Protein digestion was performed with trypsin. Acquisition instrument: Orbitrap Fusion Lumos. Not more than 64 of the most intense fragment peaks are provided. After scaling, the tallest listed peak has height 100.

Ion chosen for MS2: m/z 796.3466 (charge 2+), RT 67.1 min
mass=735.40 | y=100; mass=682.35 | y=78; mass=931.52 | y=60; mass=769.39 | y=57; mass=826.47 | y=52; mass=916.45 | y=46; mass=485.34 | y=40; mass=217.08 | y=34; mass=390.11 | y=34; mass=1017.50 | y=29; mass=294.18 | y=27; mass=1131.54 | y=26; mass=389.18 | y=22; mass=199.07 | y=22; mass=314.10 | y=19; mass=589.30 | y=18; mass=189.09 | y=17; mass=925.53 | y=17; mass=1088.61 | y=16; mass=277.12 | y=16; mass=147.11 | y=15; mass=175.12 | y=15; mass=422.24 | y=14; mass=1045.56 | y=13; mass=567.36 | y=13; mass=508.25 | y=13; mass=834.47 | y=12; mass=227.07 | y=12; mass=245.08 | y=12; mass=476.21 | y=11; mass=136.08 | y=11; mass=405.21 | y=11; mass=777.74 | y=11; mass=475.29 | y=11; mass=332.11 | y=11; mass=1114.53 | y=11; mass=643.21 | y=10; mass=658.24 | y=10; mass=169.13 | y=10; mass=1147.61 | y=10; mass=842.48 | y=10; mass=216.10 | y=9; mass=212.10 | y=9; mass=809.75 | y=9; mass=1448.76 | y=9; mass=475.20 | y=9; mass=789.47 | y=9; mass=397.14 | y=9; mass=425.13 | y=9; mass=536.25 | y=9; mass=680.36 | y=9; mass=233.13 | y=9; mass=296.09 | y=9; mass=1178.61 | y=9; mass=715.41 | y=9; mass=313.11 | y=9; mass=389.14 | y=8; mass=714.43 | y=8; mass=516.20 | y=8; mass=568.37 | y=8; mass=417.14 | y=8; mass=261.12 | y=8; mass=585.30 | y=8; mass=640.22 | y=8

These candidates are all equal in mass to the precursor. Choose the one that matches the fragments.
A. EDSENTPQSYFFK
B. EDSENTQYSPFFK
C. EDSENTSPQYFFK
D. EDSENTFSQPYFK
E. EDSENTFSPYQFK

The answer is E. Matched b and y ions per candidate: 7 for A, 7 for B, 7 for C, 9 for D and 11 for E.

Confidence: confident, 99%
Fragment assignments: {"y1 +K": 147.11, "y2 +F": 294.18, "y3 +Q": 422.24, "y4 +Y": 585.30, "y5 +P": 682.35, "y6 +S": 769.39, "y7 +F": 916.45, "y8 +T": 1017.50, "y9 +N": 1131.54, "b2 +ED": 245.08, "b3 +S": 332.11, "y3-17": 405.21, "b2-18": 227.07, "b3-18": 314.10, "b6-18": 658.24, "a2": 217.08, "internal PYQ": 389.18, "internal SPYQ": 476.21, "internal PYQF": 536.25, "immonium Y": 136.08}